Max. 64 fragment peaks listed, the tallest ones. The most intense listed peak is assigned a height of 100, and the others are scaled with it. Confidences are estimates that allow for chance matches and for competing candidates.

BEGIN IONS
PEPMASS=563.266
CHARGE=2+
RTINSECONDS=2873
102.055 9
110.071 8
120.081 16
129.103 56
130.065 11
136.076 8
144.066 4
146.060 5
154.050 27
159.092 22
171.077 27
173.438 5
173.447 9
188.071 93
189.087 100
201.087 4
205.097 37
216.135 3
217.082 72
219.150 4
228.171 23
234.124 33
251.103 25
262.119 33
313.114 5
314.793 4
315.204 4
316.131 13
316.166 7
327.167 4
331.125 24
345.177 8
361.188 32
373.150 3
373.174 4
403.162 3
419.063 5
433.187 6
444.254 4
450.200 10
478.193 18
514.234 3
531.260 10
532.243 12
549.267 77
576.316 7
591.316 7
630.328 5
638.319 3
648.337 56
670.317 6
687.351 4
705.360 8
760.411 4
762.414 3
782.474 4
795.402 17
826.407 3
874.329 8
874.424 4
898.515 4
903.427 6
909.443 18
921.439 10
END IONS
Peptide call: SENFVKSEW
How sure: 0.99
Modified residues: none | Molecular formula: C51H72N12O17 | Theoretical neutral mass: 1124.5138 Da | Cleavages seen: 6 of 8 | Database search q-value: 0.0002 | Protein match: Toll-like receptor 2 (TLR2, O60603) | Organism: Homo sapiens | Measured neutral mass: 1124.517 Da | Order not fixed by the main ion series: S1-E2, S7-E8
What each peak is:
189.087 a2
549.267 y4
217.082 b2
648.337 y5
205.097 y1
234.124 internal NF-CO
262.119 internal NF
361.188 internal NFV
331.125 b3
228.171 internal VK
159.092 imm W
478.193 b4
909.443 y7
795.402 y6
120.081 imm F
316.131 y2-H2O
532.243 y4-NH3
531.260 y4-H2O
921.439 b8
450.200 a4
102.055 imm E
705.360 b6
345.177 internal KSE
903.427 b8-H2O
313.114 b3-H2O
630.328 y5-H2O
687.351 b6-H2O
327.167 internal KSE-H2O
315.204 internal VKS
403.162 y3-H2O
216.135 internal KS

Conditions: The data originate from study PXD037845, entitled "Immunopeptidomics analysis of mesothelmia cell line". Species sampled: Homo sapiens. HLA class I immunopeptidome of a patient-derived epithelioid mesothelioma cell line, explored to find candidate tumor antigens (cancer testis antigens, endogenous retrovirus-derived and modified peptides) for vaccines. HLA-I peptides were immunoprecipitated from one cell line and fractionated into 10 pooled RP-HPLC fractions, each analysed by LC-MS/MS. Protease: none. Measurements were performed with Orbitrap Fusion as the instrument.